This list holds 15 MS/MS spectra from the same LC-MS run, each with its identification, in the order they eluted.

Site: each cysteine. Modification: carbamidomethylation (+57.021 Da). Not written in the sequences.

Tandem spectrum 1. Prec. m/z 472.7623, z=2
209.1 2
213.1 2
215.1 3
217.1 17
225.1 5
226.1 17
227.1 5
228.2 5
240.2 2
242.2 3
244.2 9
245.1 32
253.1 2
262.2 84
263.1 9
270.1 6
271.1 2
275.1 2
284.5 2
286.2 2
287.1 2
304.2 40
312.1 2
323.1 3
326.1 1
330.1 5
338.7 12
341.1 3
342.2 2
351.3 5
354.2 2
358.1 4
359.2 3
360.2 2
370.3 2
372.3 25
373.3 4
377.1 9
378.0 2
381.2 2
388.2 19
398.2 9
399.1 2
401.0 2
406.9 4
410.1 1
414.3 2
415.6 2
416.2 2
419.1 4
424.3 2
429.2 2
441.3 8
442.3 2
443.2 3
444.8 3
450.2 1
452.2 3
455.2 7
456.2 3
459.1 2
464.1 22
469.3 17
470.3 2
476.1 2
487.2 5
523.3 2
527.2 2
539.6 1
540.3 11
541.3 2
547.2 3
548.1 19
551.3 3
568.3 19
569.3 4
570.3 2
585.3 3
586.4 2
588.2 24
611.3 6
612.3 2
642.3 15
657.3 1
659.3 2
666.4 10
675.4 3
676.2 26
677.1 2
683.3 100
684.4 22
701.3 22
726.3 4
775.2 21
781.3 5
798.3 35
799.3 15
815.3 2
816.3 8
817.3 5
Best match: RIQAVDDK (secure, 99%)
Labelled peaks:
a2	242.2
y2-H2O	244.2
y2-NH3	245.1
y2	262.2
b2	270.1
y3	377.1
y3 isotope	378.0
b3-NH3	381.2
b3	398.2
b3 isotope	399.1
b4-NH3	452.2
b4	469.3
b4 isotope	470.3
y4	476.1
a5	540.3
y5	547.2
b5-NH3	551.3
b5	568.3
b5 isotope	569.3
b6	683.3
b6 isotope	684.4
b7-NH3	781.3
b7	798.3
b7 isotope	799.3

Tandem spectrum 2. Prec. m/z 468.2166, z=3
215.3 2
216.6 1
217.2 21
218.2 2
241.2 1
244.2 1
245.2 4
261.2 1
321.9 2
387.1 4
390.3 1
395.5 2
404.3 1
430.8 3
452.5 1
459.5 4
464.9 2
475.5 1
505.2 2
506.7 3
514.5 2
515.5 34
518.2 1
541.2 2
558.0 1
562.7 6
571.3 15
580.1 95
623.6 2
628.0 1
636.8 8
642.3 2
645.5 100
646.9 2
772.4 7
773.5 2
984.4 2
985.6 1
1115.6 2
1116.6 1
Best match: EIDQGAFHDQSR (probable, 90%)
Labelled peaks:
a2	215.3
y2-NH3	245.2
y5^2+	321.9
y7^2+	430.8
y8^2+	459.5
y4	505.2
b10^2+	571.3
y11^2+	636.8
y6-NH3	772.4
y6-NH3 isotope	773.5

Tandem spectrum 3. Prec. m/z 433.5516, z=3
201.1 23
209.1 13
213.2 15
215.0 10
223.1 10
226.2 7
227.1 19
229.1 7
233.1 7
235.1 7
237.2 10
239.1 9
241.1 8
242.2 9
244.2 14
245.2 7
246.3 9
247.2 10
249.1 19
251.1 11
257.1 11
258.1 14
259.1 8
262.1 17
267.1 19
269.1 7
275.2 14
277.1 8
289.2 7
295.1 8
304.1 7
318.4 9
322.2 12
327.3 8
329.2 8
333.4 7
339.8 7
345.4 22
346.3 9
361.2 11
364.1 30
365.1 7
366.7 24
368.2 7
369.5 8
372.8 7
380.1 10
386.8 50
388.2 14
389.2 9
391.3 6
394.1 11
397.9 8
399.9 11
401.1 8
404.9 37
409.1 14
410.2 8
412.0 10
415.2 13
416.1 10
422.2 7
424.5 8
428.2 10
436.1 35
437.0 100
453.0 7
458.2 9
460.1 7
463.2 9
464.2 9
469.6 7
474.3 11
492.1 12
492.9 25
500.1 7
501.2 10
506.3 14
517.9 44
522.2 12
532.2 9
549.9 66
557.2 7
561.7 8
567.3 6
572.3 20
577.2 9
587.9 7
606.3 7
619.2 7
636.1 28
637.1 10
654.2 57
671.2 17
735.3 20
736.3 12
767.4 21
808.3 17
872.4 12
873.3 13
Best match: SLPEHVNLM(ox)DK (secure, 99%)
Labelled peaks:
b2	201.1
y2	262.1
y6^2+	368.2
y10^3+	404.9
y3	409.1
y7^2+	437.0
y8^2+	501.2
y4	522.2
y9^2+	549.9
y10^2+	606.3
y5	636.1
y5 isotope	637.1
y6	735.3
y6 isotope	736.3
y7	872.4

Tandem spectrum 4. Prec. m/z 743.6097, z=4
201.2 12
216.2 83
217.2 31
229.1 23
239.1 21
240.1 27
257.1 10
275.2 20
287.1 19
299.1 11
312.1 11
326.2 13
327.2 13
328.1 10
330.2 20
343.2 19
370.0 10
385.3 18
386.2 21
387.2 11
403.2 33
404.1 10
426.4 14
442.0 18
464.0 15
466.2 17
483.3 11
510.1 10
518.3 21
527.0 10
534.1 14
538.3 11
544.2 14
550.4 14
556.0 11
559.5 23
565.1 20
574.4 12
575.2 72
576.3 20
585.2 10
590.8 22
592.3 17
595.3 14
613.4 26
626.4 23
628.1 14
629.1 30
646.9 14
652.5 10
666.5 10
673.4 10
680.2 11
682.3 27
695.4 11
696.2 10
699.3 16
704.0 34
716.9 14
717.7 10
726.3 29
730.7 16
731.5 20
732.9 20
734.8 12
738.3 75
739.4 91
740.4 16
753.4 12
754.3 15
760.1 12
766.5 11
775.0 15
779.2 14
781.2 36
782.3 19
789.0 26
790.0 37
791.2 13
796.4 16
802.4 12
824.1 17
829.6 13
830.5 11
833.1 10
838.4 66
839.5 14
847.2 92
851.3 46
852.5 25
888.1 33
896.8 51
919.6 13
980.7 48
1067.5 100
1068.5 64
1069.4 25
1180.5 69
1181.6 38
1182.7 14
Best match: TNAGCCLHVHTVNNNVISELYGDQKK (secure, 99%)
Labelled peaks:
y2-H2O	257.1
y2	275.2
b3	287.1
y3	403.2
y3 isotope	404.1
y7^2+	426.4
y4	518.3
y5	575.2
y5 isotope	576.3
b11^2+	626.4
b13^2+	732.9
y6	738.3
p-H2O^4+	739.4
y13^2+	754.3
b14^2+	790.0
b15^2+	847.2
y7	851.3
y7 isotope	852.5
b16^2+	896.8
y9	1067.5
y9 isotope	1068.5
y10	1180.5
y10 isotope	1181.6

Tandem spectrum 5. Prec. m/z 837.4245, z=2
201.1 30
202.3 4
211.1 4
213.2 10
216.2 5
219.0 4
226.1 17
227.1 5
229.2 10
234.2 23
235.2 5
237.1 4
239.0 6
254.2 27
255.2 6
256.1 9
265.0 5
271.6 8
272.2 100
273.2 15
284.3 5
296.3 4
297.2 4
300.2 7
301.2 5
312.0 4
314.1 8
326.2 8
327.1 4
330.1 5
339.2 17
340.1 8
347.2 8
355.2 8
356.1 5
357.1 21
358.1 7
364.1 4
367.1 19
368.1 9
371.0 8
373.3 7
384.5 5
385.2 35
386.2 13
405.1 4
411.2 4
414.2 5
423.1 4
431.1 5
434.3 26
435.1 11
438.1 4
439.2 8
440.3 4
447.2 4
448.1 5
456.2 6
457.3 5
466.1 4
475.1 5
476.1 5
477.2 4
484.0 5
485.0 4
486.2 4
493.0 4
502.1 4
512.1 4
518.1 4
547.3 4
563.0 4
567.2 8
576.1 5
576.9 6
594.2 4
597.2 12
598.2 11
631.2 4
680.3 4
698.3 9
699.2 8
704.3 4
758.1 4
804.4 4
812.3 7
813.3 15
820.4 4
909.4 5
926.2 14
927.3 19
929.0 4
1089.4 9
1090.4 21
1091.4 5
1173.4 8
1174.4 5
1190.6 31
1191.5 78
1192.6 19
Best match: EAALVTYNNTYSLSK (secure, 99%)
Labelled peaks:
b2	201.1
y2	234.2
b3-H2O	254.2
b3	272.2
y3	347.2
b4-H2O	367.1
b4	385.2
b4 isotope	386.2
y4	434.3
a5	456.2
b6-H2O	567.2
y5	597.2
y6	698.3
y8-NH3	909.4
y9	1089.4
y10	1190.6

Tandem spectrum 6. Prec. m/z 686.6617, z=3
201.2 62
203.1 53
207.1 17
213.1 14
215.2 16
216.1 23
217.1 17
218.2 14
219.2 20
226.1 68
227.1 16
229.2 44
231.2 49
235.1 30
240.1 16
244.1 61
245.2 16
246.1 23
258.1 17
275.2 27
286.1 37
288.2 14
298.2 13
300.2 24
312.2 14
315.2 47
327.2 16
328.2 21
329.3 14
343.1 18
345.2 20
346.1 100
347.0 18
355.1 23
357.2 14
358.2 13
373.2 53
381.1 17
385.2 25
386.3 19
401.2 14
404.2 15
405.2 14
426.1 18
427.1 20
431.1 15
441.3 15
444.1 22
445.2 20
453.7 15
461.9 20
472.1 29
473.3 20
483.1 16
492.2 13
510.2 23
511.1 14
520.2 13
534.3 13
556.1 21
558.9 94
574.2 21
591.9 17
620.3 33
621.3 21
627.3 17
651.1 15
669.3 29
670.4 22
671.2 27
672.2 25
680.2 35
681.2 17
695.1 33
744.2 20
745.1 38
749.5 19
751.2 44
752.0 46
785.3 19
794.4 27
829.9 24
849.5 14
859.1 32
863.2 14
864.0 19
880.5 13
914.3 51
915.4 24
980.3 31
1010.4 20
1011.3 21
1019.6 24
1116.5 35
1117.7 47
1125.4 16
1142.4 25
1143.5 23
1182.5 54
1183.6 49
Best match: VSGVEVFSAGDFNESEEKK (secure, 99%)
Labelled peaks:
a3	216.1
b3-H2O	226.1
b3	244.1
y2	275.2
b4	343.1
y3	404.2
b5	472.1
y10^2+	591.9
y5	620.3
y11^2+	627.3
y13^2+	744.2
y7	863.2
y18^2+	980.3
y8	1010.4
y9	1125.4
y10	1182.5
y10 isotope	1183.6

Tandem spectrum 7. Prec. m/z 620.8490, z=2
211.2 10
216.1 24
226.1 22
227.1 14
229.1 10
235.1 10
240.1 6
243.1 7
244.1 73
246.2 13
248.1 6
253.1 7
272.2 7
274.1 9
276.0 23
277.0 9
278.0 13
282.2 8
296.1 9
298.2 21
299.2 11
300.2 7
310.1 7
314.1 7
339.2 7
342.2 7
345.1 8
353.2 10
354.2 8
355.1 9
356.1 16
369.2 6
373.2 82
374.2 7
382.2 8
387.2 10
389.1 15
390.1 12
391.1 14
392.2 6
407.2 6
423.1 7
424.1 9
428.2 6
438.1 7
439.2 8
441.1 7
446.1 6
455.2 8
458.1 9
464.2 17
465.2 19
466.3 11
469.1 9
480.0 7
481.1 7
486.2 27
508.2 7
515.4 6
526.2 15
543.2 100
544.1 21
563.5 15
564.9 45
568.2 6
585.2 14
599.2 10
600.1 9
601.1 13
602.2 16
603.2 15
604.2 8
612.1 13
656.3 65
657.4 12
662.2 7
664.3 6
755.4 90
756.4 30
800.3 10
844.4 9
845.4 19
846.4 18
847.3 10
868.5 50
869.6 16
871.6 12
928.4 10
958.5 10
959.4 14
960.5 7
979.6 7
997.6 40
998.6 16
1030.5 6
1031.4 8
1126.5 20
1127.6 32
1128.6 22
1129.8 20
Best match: NEEIVIPLSAR (secure, 99%)
Labelled peaks:
a2	216.1
b2-H2O	226.1
y2-NH3	229.1
b2	244.1
y2	246.2
y5^2+	272.2
a3	345.1
b3-H2O	355.1
b3-NH3	356.1
b3	373.2
b3 isotope	374.2
y4-H2O	428.2
y4	446.1
a4	458.1
b4-NH3	469.1
b4	486.2
y5-NH3	526.2
y5	543.2
y5 isotope	544.1
b5-NH3	568.2
b5	585.2
p-H2O^2+	612.1
y6	656.3
y6 isotope	657.4
y7	755.4
y7 isotope	756.4
y8	868.5
y8 isotope	869.6
y9-H2O	979.6
y9	997.6
y9 isotope	998.6
y10	1126.5

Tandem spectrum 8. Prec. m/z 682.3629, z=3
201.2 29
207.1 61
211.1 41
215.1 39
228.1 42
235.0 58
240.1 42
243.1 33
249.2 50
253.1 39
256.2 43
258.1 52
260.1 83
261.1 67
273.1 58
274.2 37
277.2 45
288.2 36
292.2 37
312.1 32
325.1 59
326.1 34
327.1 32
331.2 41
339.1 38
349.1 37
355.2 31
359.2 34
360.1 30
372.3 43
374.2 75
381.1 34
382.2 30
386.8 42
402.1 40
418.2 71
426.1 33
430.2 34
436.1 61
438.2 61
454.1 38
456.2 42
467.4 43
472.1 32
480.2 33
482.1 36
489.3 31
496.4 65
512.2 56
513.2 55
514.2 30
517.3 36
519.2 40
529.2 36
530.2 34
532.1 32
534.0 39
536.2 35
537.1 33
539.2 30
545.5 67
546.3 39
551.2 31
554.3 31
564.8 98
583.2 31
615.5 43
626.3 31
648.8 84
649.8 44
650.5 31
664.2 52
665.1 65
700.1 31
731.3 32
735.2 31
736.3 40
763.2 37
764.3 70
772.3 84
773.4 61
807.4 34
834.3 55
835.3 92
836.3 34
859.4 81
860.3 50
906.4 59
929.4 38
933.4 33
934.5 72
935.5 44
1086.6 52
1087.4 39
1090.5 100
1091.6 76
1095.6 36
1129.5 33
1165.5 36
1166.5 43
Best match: VSGQYITPINISPYHDIK (probable, 90%)
Labelled peaks:
y2	260.1
b9^2+	480.2
y4	512.2
y11^2+	648.8
y6	772.3
y7	859.4
y7 isotope	860.3
y9	1086.6
y9 isotope	1087.4

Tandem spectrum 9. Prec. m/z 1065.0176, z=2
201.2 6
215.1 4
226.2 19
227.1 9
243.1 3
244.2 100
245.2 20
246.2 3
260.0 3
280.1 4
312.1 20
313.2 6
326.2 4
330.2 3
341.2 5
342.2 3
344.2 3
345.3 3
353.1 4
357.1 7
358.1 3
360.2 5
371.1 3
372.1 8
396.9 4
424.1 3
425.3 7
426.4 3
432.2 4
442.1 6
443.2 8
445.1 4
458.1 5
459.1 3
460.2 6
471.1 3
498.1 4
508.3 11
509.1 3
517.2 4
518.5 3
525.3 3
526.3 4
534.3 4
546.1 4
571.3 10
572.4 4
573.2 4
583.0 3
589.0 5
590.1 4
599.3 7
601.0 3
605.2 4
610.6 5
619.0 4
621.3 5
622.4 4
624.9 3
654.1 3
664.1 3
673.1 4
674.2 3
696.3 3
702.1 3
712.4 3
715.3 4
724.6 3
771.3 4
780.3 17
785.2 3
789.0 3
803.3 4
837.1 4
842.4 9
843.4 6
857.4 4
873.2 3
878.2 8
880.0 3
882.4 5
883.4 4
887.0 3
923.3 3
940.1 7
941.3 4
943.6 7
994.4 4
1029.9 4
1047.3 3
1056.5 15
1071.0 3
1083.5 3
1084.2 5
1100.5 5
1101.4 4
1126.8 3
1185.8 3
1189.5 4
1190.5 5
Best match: EDGSAELTHCFPVDITIPK (secure, 99%)
Labelled peaks:
y2-H2O	226.2
y2	244.2
y3	357.1
b4-H2O	371.1
a5	432.2
b5-NH3	443.2
b5	460.2
y5	571.3
y5 isotope	572.4
b8	803.3
y8	882.4
b10	1100.5
b10 isotope	1101.4

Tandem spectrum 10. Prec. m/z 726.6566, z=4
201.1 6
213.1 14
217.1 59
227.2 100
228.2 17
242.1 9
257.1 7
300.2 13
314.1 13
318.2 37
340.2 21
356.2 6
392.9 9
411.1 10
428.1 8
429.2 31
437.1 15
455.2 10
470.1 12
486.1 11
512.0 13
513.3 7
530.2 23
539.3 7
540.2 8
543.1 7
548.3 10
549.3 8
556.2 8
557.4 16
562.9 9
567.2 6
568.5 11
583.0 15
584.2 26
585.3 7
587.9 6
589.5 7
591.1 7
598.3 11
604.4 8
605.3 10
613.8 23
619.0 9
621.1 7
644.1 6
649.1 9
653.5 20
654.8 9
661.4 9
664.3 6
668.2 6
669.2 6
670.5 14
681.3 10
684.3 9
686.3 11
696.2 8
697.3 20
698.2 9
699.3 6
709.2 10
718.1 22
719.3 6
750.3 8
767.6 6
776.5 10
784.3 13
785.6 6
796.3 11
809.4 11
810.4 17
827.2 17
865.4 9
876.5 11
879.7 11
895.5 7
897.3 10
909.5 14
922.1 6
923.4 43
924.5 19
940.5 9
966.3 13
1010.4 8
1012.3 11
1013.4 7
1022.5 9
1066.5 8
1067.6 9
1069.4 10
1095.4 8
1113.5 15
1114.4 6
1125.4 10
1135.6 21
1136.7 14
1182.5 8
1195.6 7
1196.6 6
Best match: IKQEVADLQQSINLQEGPLLHAALFK (secure, 99%)
Labelled peaks:
b2	242.1
b7^2+	392.9
b9^2+	513.3
b5	598.3
y6	686.3
b7	784.3
y8-NH3	895.5
b8	897.3
y10	1066.5
b10-H2O	1135.6
b10-H2O isotope	1136.7
y11	1195.6
y11 isotope	1196.6

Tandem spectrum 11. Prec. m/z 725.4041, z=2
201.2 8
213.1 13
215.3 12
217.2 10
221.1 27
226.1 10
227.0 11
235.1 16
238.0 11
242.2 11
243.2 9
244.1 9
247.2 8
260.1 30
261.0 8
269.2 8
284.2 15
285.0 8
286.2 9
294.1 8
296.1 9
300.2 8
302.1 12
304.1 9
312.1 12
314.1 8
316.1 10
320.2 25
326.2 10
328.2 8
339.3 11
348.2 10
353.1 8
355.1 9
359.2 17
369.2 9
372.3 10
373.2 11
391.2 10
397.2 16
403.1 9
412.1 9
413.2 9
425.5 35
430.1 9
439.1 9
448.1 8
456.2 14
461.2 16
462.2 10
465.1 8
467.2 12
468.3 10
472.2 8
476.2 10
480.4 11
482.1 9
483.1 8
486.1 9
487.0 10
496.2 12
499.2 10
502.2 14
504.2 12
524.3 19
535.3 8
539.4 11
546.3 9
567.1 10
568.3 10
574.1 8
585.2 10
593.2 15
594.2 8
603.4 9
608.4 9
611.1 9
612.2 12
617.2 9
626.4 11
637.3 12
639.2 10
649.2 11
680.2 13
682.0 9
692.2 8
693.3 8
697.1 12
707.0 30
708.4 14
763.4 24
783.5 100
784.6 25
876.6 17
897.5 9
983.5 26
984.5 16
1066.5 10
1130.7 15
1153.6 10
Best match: SPEM(ox)LLGIYGILK (probable, 90%)
Labelled peaks:
y2-H2O	242.2
y2	260.1
b3-H2O	296.1
b3	314.1
y3	373.2
y4-NH3	413.2
b4	461.2
b5	574.1
y5	593.2
y12^2+	682.0
y7	763.4
y8	876.6

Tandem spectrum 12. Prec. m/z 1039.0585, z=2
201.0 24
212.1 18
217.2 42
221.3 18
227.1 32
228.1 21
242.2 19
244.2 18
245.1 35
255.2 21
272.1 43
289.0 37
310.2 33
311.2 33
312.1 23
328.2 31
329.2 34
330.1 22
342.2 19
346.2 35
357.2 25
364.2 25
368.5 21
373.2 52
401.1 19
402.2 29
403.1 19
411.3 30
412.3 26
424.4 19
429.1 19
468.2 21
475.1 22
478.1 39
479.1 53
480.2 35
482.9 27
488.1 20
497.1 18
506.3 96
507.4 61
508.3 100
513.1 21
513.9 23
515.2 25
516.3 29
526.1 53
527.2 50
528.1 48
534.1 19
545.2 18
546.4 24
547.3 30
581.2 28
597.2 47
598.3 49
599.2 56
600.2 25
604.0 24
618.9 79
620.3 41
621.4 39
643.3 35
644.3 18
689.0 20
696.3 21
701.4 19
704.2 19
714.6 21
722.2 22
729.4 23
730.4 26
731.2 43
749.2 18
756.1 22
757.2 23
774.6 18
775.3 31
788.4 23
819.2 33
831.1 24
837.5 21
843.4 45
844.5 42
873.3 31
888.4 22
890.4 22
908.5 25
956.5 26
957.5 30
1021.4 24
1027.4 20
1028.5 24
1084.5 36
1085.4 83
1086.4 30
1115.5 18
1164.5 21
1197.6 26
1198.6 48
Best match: IMTFDGGGTLGALSLQLLNR (secure, 99%)
Labelled peaks:
a2	217.2
b2-H2O	227.1
b2	245.1
y2	289.0
b3-H2O	328.2
b3	346.2
y3	402.2
b4-H2O	475.1
y4	515.2
y11^2+	599.2
y5	643.3
y5 isotope	644.3
b7-H2O	704.2
b7	722.2
y7	843.4
y8	956.5
y9	1027.4
y10	1084.5
y11	1197.6

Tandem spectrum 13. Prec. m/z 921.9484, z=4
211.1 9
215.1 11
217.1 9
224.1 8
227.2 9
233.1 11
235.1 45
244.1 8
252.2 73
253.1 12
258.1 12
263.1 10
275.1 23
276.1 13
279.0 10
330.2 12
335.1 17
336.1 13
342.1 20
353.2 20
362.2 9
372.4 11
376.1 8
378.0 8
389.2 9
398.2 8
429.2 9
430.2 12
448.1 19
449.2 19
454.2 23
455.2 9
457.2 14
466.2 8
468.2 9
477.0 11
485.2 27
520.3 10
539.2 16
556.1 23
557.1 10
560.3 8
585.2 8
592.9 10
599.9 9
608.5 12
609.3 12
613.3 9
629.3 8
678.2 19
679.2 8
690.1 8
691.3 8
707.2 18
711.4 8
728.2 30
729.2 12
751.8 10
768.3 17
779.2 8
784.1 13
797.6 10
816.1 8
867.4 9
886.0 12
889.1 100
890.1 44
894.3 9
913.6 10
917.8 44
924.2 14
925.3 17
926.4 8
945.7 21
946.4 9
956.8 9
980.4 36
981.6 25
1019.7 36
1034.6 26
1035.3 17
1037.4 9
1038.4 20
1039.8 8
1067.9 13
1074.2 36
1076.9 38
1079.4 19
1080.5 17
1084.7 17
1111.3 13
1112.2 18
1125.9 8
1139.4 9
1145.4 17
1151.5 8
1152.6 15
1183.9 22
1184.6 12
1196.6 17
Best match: CNPLAGDPEDSYDVDFIPIGTGKNEIVTFMLEK (probable, 90%)
Labelled peaks:
y3	389.2
a4	457.2
b4	485.2
y4	520.3
b5	556.1
b5 isotope	557.1
a6	585.2
b7	728.2
b7 isotope	729.2
y6	768.3
y7	867.4
y16^2+	889.1
y17^2+	945.7
y8	980.4
y8 isotope	981.6
y19^2+	1076.9
y20^2+	1125.9
b11-NH3 or b21^2+	1139.4

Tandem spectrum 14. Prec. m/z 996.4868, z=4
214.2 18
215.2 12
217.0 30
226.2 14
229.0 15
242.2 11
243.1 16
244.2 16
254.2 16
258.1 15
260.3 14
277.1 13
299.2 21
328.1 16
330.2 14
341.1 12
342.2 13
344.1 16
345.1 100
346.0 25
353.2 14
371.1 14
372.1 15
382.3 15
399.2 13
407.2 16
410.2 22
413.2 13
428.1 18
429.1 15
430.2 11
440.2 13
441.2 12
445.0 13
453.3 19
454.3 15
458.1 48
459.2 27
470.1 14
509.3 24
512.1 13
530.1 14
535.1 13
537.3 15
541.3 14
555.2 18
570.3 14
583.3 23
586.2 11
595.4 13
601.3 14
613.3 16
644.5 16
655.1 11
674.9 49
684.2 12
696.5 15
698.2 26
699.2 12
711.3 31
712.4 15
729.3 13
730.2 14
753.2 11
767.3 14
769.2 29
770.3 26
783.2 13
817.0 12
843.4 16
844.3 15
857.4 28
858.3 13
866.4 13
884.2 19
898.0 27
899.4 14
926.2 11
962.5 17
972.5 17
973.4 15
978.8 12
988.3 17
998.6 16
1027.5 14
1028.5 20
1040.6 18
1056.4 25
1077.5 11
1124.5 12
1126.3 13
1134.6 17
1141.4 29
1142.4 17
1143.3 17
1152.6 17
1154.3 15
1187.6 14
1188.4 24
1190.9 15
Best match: SEQLPGVAEEFLETDAPVFWAQQGLVNEEAYQM(ox)LK (secure, 99%)
Labelled peaks:
b2	217.0
y2	260.3
b3	345.1
y3	407.2
b4	458.1
y4	535.1
b5	555.2
y5	698.2
y5 isotope	699.2
b7	711.3
b7 isotope	712.4
y6	769.2
y9	1141.4
y9 isotope	1142.4

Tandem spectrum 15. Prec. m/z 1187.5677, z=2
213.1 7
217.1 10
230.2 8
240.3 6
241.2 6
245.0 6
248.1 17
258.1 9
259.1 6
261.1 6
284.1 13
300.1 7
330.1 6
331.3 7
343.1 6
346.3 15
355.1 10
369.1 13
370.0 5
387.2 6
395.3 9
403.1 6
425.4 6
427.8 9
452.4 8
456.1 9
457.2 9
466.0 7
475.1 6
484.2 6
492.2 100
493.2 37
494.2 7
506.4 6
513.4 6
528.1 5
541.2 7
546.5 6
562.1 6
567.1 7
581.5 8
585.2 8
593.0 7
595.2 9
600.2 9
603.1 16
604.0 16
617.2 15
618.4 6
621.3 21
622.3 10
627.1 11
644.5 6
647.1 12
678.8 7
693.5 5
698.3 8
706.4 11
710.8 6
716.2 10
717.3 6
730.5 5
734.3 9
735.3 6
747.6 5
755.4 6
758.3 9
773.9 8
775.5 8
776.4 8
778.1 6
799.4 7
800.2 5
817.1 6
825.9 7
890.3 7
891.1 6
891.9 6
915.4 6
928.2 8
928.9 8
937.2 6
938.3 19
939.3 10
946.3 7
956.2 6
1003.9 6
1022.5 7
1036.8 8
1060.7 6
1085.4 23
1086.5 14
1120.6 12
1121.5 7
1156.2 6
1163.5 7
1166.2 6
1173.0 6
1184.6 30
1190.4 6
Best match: GISEEEATEMIVM(ox)GFIEPFTK (secure, 99%)
Labelled peaks:
y2	248.1
b3	258.1
b4-H2O	369.1
b4	387.2
y4	492.2
y4 isotope	493.2
a6	617.2
y5	621.3
y5 isotope	622.3
b6-H2O	627.1
b7-H2O	698.3
b7	716.2
y6	734.3
y6 isotope	735.3
b9	946.3
y9	1085.4
y9 isotope	1086.5
y10	1184.6
b11	1190.4

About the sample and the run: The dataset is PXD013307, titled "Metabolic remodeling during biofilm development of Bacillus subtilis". Sample organism: Bacillus subtilis subsp. subtilis NCIB 3610 = ATCC 6051 = DSM 10. The sample: strain: NCIB 3610; material: pellicle biofilm cells; time: 32 h. Proteolysis: trypsin. MS2 fragmentation method: HCD. Fragment masses are of low resolution, good to about 0.5 m/z.